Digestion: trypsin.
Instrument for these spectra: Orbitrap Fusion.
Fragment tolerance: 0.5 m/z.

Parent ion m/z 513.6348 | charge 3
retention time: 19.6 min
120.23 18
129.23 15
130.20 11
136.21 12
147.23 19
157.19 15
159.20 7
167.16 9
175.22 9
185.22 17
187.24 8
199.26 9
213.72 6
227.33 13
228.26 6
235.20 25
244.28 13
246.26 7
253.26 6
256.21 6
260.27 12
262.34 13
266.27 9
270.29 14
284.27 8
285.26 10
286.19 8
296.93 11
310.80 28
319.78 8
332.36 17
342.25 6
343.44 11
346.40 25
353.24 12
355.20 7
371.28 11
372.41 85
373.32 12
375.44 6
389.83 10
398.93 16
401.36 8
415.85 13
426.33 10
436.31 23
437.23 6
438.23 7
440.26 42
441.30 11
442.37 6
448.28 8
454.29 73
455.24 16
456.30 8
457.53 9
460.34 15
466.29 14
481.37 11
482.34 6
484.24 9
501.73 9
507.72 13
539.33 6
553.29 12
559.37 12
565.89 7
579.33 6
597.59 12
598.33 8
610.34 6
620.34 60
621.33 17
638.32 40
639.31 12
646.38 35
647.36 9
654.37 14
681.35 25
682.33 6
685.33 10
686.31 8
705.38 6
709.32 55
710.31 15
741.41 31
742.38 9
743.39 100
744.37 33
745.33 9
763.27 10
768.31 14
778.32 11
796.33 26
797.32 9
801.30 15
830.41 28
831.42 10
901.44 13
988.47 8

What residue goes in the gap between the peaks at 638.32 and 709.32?
A difference of 71.00 is observed; it matches alanine (A), residue mass 71.04.

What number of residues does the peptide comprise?
The peptide has 15 residues.

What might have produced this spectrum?
RLPSPSASPSVSILK
Est. probability: 99%

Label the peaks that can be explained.
743.39 is y7 | 372.41 is y7^2 | 454.29 is b4 | 620.34 is b6-H2O | 709.32 is b7 | 638.32 is b6 | 646.38 is y6 | 744.37 is y7 13C | 830.41 is y8 | 796.33 is b8 | 455.24 is b4 13C | 398.93 is b8^2 | 710.31 is b7 13C | 460.34 is y4 | 507.72 is precursor-H2O^3 | 415.85 is y8^2 | 901.44 is y9 | 639.31 is b6 13C | 559.37 is y5 | 260.27 is y2 | 778.32 is b8-H2O | 831.42 is y8 13C | 797.32 is b8 13C | 647.36 is y6 13C | 988.47 is y10 | 319.78 is b6^2 | 187.24 is y3^2 | 438.23 is b9-H2O^2 | 610.34 is a6

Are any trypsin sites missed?
Yes; the enzyme missed 1, after R1.

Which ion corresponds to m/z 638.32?
At m/z 638.32: b6, corresponding to the first 6 residues (RLPSPS), charge 1+.

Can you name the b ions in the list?
b4, b6, b7 and b8.